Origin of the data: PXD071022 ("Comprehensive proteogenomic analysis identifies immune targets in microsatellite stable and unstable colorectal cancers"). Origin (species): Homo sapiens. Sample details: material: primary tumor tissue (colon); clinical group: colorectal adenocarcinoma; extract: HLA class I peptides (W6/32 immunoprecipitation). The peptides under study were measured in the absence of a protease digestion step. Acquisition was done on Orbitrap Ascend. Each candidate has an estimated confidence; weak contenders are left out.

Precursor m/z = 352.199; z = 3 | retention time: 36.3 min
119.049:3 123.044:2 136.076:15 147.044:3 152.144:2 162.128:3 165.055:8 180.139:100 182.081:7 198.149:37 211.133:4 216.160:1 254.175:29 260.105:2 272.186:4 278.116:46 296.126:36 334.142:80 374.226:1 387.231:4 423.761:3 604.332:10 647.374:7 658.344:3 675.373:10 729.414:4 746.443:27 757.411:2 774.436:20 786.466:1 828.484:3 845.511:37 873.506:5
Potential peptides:
* RQYRAVVY: 90%
Mods: none
Calculated mass: 1053.5720 Da
Share of listed intensity explained: 27%
Bonds covered: 4 of 7
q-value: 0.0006
Protein match: Guanine nucleotide-binding protein G(i) subunit alpha-2 (GNAI2, P04899)
Protein's organism: Homo sapiens
Order not fixed by the main ion series: R1-R4
What each peak is: Y immonium (136.076) | y1 (182.081) | b4 (604.332) | a5 (647.374) | b5-NH3 (658.344) | b5 (675.373) | a6 (746.443) | b6-NH3 (757.411) | b6 (774.436) | a7 (845.511) | b7 (873.506)